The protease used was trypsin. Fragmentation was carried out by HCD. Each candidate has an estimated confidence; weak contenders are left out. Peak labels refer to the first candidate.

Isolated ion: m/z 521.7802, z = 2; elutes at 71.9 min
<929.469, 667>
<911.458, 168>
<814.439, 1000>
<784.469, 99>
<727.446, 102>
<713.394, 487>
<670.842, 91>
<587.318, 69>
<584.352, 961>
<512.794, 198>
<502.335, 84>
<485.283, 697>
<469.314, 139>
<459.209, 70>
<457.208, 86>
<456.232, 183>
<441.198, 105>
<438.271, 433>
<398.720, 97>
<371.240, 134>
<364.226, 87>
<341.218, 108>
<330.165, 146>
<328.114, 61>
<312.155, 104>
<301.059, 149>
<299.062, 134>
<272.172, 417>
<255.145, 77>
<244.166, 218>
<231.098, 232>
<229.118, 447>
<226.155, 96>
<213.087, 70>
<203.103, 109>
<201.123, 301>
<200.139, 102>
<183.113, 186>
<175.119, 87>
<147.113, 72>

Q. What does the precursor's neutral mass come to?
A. It is 1041.546 Da, since (m/z − 1.00728) × 2 gives that value.

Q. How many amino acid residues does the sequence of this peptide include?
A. Residues: 9.

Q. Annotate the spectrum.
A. {"175.119": "y1 +R", "272.172": "y2 +P", "371.240": "y3 +V", "485.283": "y4 +N", "584.352": "y5 +V", "713.394": "y6 +E", "814.439": "y7 +T", "929.469": "y8 +D", "229.118": "b2 +LD", "330.165": "b3 +T", "459.209": "b4 +E", "255.145": "y2-NH3", "398.720": "y7-H2O^2", "911.458": "y8-H2O", "456.232": "y8-H2O^2", "312.155": "b3-H2O", "441.198": "b4-H2O", "201.123": "a2", "203.103": "int(TE-CO)", "213.087": "int(TE-H2O)", "231.098": "int(TE)"}

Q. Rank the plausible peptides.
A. LDTEVNVPR
P(correct): 99%

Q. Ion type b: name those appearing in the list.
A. b2, b3 and b4.

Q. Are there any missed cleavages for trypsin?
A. Zero.